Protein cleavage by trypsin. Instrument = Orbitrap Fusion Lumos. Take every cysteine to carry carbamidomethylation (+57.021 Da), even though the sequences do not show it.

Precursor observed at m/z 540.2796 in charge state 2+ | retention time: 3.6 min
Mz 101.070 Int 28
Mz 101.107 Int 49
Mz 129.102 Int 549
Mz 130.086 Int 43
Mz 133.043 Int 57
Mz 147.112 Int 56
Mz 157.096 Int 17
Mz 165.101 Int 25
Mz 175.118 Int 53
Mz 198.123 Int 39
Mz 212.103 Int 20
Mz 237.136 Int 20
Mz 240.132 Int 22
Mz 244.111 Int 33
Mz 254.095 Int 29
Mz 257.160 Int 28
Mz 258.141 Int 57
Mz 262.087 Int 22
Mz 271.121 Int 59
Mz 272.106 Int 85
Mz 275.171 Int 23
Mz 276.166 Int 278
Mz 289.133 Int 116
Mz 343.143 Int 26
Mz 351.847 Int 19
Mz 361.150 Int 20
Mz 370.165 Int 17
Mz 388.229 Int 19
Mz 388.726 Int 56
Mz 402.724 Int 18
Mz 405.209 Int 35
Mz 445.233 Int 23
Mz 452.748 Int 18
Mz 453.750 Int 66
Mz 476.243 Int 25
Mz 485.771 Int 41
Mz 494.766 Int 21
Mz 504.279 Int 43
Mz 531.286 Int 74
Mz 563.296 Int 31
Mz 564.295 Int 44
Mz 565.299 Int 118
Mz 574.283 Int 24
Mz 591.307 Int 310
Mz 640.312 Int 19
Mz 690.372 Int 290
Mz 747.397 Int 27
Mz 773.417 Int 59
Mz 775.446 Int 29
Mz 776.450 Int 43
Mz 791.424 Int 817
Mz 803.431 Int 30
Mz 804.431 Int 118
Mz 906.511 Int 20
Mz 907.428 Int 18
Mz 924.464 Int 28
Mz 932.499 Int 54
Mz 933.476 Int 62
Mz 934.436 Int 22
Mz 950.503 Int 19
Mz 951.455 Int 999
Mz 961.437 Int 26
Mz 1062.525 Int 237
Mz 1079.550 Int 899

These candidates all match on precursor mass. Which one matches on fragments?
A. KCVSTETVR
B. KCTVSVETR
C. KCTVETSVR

Choose B, KCTVSVETR. Matched b and y ion counts: 5 for A, 9 for B and 6 for C.

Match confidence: 99%
Labelled peaks: 101.11 -> a1, 133.04 -> C(cam) immonium, 175.12 -> y1, 262.09 -> CT internal, 271.12 -> b2-H2O, 272.11 -> b2-NH3, 276.17 -> y2, 289.13 -> b2, 405.21 -> y3, 504.28 -> y4, 574.28 -> y5-NH3, 591.31 -> y5, 690.37 -> y6, 773.42 -> y7-H2O, 791.42 -> y7, 934.44 -> y8-NH3, 951.46 -> y8, 1079.55 -> precursor